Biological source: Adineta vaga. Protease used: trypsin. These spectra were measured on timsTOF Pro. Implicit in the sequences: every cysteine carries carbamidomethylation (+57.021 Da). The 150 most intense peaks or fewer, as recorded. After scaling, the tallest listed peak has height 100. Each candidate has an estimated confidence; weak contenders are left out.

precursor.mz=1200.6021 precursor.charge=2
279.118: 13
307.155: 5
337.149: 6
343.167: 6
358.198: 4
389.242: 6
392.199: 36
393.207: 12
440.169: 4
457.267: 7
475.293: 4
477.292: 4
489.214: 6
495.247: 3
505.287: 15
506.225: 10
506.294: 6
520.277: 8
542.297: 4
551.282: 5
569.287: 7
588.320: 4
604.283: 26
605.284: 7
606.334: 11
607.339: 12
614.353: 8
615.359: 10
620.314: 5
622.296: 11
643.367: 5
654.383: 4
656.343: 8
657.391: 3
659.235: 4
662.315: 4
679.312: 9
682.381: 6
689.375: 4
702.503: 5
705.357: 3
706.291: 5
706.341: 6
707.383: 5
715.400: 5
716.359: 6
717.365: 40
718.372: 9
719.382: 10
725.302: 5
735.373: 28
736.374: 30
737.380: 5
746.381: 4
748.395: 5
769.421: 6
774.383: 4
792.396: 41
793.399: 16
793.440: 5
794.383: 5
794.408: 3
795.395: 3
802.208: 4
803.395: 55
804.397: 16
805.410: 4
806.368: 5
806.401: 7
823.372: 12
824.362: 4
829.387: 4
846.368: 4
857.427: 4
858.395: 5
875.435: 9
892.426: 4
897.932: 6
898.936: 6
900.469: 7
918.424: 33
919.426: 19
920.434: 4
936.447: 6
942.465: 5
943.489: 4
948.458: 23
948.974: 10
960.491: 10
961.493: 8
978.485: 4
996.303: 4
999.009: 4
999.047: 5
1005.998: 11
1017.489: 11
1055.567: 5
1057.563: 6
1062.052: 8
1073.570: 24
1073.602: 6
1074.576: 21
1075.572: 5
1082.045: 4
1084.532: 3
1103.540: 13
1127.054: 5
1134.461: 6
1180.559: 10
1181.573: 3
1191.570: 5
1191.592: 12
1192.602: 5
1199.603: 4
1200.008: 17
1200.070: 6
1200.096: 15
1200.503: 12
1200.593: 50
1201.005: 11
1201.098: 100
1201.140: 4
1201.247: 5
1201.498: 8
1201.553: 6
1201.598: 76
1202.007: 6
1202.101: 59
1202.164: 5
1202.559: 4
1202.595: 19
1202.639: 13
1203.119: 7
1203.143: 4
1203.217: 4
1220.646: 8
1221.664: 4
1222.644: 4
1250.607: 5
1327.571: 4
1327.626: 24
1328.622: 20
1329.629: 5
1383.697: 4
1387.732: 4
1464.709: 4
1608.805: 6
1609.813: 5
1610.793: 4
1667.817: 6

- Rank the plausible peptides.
  MFLITEGPAIFYVDPDAMELK
Match confidence: confident
Other possibilities: n/a

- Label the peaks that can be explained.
  1201.098 (precursor^2+i); 803.395 (y7); 1200.593 (precursor^2); 792.396 (b7); 717.365 (b6-18); 392.199 (b3); 918.424 (y8); 735.373 (b6); 1327.626 (y11); 1073.570 (b10); 948.458 (y17^2); 1074.576 (b10+i); 1328.622 (y11+i); 919.426 (y8+i); 804.397 (y7+i); 793.399 (b7+i); 505.287 (b4); 279.118 (b2); 1202.639 (b11-18); 1191.592 (precursor-18^2); 606.334 (b5); 1017.489 (y9); 1180.559 (y10); 960.491 (b9); 718.372 (b6-18+i); 520.277 (y4); 1220.646 (b11); 961.493 (b9+i); 457.267 (int(LITE)); 897.932 (y16^2); 706.341 (y6); 1608.805 (y14); 506.294 (b4+i); 389.242 (y3); 1609.813 (y14+i); 1055.567 (b10-18); 942.465 (b9-18); 1075.572 (b10+2i); 1329.629 (y11+2i); 707.383 (a6); 920.434 (y8+2i); 475.293 (int(FLIT)); 588.320 (b5-18); 477.292 (a4); 1383.697 (b12); 774.383 (b7-18); 794.408 (b7+2i)
Probable co-eluting peptide: DVQYSMVLDVFDLCTPELQK/2 at m/z 1200.58, with 506.225 (b4); 614.353 (y5); 715.400 (y6); 875.435 (y7); 936.447 (b8); 1103.540 (y9); 1250.607 (y10); 1464.709 (y12)